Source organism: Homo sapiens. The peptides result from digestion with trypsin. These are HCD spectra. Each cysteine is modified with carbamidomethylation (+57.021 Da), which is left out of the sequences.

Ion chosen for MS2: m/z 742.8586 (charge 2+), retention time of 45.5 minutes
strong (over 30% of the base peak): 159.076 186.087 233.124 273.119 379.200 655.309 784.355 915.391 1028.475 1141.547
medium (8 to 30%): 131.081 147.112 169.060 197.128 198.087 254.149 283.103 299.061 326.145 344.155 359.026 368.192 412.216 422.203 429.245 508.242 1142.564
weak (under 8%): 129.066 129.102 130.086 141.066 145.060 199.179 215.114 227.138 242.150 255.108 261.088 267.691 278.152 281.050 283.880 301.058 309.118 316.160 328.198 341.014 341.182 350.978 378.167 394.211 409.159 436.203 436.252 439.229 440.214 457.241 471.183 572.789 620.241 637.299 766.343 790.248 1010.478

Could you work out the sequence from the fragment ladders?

Neutral precursor mass: 1483.703 Da, from m/z 742.8586 at charge 2+.

y series read C-terminus first; origin at water plus a proton (19.018):
y1 147.112: +128.094 = K
y2 278.152: +131.040 = M
y3 379.200: +101.048 = T
y4 508.242: +129.042 = E
y5 655.309: +147.067 = F
y6 784.355: +129.046 = E
y7 915.391: +131.036 = M
y8 1028.475: +113.084 = L/I
From the last y ion to the intact peptide (MH+): 456.23 = a gap, not read here

b-ion ladder, read starting at the N-terminus, from a single proton (1.007):
b2 159.076: +158.069 = perhaps A + S, or G + T (order unknown)
b4 344.155: +185.079 = perhaps A + N, or G + Q (order unknown)
b5 457.241: +113.086 = L/I

From these steps alone: <158.069><185.079>LLMEFETMK. Read L as L or I.

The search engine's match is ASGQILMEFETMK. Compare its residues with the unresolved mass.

The gap of 158.069 is AS, calculated 158.069.
The gap of 185.079 is GQ, calculated 185.080.
Whole peptide: calculated 1483.705 Da, measured 1483.703.

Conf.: almost certain
Matched peaks: 147.112 [y(1)], 278.152 [y(2)], 379.200 [y(3)], 508.242 [y(4)], 655.309 [y(5)], 784.355 [y(6)], 915.391 [y(7)], 1028.475 [y(8)], 159.076 [b(2)], 344.155 [b(4)], 457.241 [b(5)], 129.102 [y(1)-H2O], 130.086 [y(1)-NH3], 637.299 [y(5)-H2O], 766.343 [y(6)-H2O], 141.066 [b(2)-H2O], 198.087 [b(3)-H2O], 326.145 [b(4)-H2O], 439.229 [b(5)-H2O], 440.214 [b(5)-NH3], 131.081 [a(2)], 316.160 [a(4)], 429.245 [a(5)], 145.060 [int. SG], 186.087 [int. GQ], 242.150 [int. QI], 255.108 [int. SGQ-H2O], 261.088 [int. ME], 273.119 [int. SGQ], 378.167 [int. FET]